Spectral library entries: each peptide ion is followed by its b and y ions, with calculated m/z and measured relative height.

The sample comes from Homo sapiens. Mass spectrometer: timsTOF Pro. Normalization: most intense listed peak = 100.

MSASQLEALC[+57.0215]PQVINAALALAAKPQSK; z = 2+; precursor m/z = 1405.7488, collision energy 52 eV
459.256 -- 20 "y4"
505.208 -- 49 "b5"
587.351 -- 96 "y5"
618.292 -- 47 "b6"
818.371 -- 59 "b8"
842.509 -- 49 "y8"
931.455 -- 20 "b9"
1026.631 -- 100 "y10"
1091.486 -- 47 "b10"
1282.748 -- 20 "y13"

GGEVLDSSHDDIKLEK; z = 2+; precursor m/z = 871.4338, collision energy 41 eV
244.093 -- 41 "b3"
343.161 -- 66 "b4"
389.239 -- 35 "y3"
456.245 -- 61 "b5"
517.334 -- 100 "y4"
571.272 -- 61 "b6"
630.419 -- 41 "y5"
658.304 -- 42 "b7"
882.395 -- 77 "b9"
1084.563 -- 15 "y9"
1112.449 -- 28 "b11"
1171.595 -- 66 "y10"
1225.533 -- 14 "b12"
1286.622 -- 14 "y11"

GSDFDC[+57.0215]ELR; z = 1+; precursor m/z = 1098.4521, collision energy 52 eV
260.088 -- 22 "b3"
288.203 -- 9 "y2"
417.246 -- 47 "y3"
522.183 -- 42 "b5"
577.276 -- 100 "y4"
682.214 -- 9 "b6"
692.303 -- 33 "y5"
811.256 -- 43 "b7"
839.372 -- 55 "y6"
924.340 -- 17 "b8"
954.399 -- 19 "y7"

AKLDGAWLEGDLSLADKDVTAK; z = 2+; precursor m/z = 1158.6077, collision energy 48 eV
418.266 -- 100 "y4"
428.250 -- 21 "b4"
533.293 -- 37 "y5"
556.309 -- 40 "b6"
855.472 -- 47 "b8"
984.515 -- 38 "b9"
1160.652 -- 35 "y11"

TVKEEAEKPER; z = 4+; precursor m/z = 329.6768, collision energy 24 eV
304.162 -- 59 "y2"
365.198 -- 36 "y6^2+"
401.214 -- 100 "y3"
429.719 -- 31 "y7^2+"
529.309 -- 47 "y4"
558.288 -- 39 "y9^2+"
571.290 -- 21 "b10^2+"
658.341 -- 71 "b6"
658.352 -- 39 "y5"
729.389 -- 27 "y6"
858.432 -- 62 "y7"
987.474 -- 16 "y8"

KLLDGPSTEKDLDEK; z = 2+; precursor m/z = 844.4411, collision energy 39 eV
276.155 -- 39 "y2"
355.270 -- 28 "b3"
391.182 -- 43 "y3"
470.297 -- 100 "b4"
504.266 -- 83 "y4"
527.319 -- 25 "b5"
619.293 -- 11 "y5"
747.388 -- 72 "y6"
1069.589 -- 33 "b10"
1184.616 -- 40 "b11"
1218.585 -- 10 "y11"

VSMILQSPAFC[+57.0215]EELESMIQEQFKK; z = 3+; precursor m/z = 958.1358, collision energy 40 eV
318.148 -- 34 "b3"
431.232 -- 35 "b4"
526.284 -- 20 "y8^2+"
544.316 -- 36 "b5"
550.335 -- 29 "y4"
569.800 -- 33 "y9^2+"
672.375 -- 5 "b6"
679.377 -- 11 "y5"
690.863 -- 34 "y11^2+"
759.407 -- 11 "b7"
807.436 -- 23 "y6"
920.520 -- 19 "y7"
973.455 -- 28 "y15^2+"
1008.974 -- 19 "y16^2+"
1051.560 -- 19 "y8"
1057.500 -- 100 "y17^2+"
1101.016 -- 57 "y18^2+"
1138.593 -- 5 "y9"
1165.046 -- 48 "y19^2+"
1221.588 -- 57 "y20^2+"
1278.130 -- 19 "y21^2+"
1343.650 -- 5 "y22^2+"
1492.681 -- 10 "b13"

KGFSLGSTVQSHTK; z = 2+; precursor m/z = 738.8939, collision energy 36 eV
333.192 -- 57 "b3"
385.219 -- 100 "y3"
420.224 -- 14 "b4"
472.251 -- 62 "y4"
533.308 -- 29 "b5"
590.330 -- 41 "b6"
600.310 -- 32 "y5"
677.362 -- 53 "b7"
699.378 -- 75 "y6"
778.409 -- 28 "b8"
800.426 -- 39 "y7"
877.478 -- 47 "b9"
887.458 -- 39 "y8"
944.480 -- 16 "y9"
1005.536 -- 75 "b10"
1057.564 -- 13 "y10"
1092.568 -- 13 "b11"
1144.596 -- 27 "y11"

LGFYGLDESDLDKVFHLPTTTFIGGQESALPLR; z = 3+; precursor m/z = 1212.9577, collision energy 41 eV
318.181 -- 12 "b3"
385.256 -- 13 "y3"
538.266 -- 39 "b5"
918.944 -- 49 "b16^2+"
970.532 -- 28 "y9"
975.486 -- 100 "b17^2+"
982.452 -- 75 "b9"
1027.553 -- 47 "y10"
1140.637 -- 47 "y11"
1156.642 -- 46 "y21^2+"
1287.706 -- 39 "y12"
1687.901 -- 12 "y16"

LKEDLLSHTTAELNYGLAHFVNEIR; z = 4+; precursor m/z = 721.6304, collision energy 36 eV
242.186 -- 41 "b2"
288.203 -- 100 "y2"
371.229 -- 61 "b3"
417.246 -- 62 "y3"
457.746 -- 70 "y7^2+"
468.761 -- 49 "b8^2+"
486.256 -- 45 "b4"
493.264 -- 49 "y8^2+"
519.285 -- 44 "b9^2+"
531.289 -- 25 "y4"
569.809 -- 51 "b10^2+"
578.317 -- 47 "y10^2+"
599.340 -- 41 "b5"
630.357 -- 50 "y5"
659.849 -- 47 "y11^2+"
669.849 -- 19 "b12^2+"
712.424 -- 53 "b6"
716.870 -- 48 "y12^2+"
773.412 -- 38 "y13^2+"
777.425 -- 41 "y6"
783.412 -- 73 "b14^2+"
799.456 -- 58 "b7"
837.934 -- 46 "y14^2+"
873.452 -- 52 "y15^2+"
914.484 -- 58 "y7"
923.976 -- 46 "y16^2+"
936.515 -- 76 "b8"
974.500 -- 9 "y17^2+"
985.515 -- 20 "b18^2+"
985.521 -- 10 "y8"
1086.545 -- 40 "y19^2+"
1098.605 -- 19 "y9"
1138.610 -- 12 "b10"
1143.087 -- 18 "y20^2+"
1155.627 -- 38 "y10"

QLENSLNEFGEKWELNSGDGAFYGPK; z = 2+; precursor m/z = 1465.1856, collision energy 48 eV
301.187 -- 53 "y3"
611.319 -- 47 "y5"
739.377 -- 67 "y7"
799.394 -- 72 "b7"
998.458 -- 40 "y10"
1075.505 -- 77 "b9"
1668.802 -- 100 "y15"

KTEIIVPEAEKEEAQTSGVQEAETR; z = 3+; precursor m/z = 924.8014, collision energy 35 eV
476.246 -- 44 "y4"
585.361 -- 35 "b5"
605.289 -- 58 "y5"
684.429 -- 100 "b6"
848.444 -- 32 "b15^2+"
889.437 -- 36 "y8"
896.421 -- 20 "y16^2+"
1044.988 -- 86 "y19^2+"
1149.079 -- 20 "b21^2+"
1238.699 -- 88 "b11"
1276.613 -- 15 "y12"

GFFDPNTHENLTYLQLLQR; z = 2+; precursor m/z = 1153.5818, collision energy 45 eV
416.262 -- 100 "y3"
529.346 -- 72 "y4"
657.404 -- 90 "y5"
678.288 -- 76 "b6"
770.488 -- 66 "y6"
779.336 -- 43 "b7"
933.552 -- 15 "y7"
1045.437 -- 15 "b9"
1147.683 -- 78 "y9"
1536.675 -- 73 "b13"

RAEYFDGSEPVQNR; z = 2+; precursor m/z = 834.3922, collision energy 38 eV
520.251 -- 57 "b4"
613.342 -- 33 "y5"
667.320 -- 69 "b5"
782.347 -- 39 "b6"
1055.443 -- 100 "b9"
1440.639 -- 14 "y12"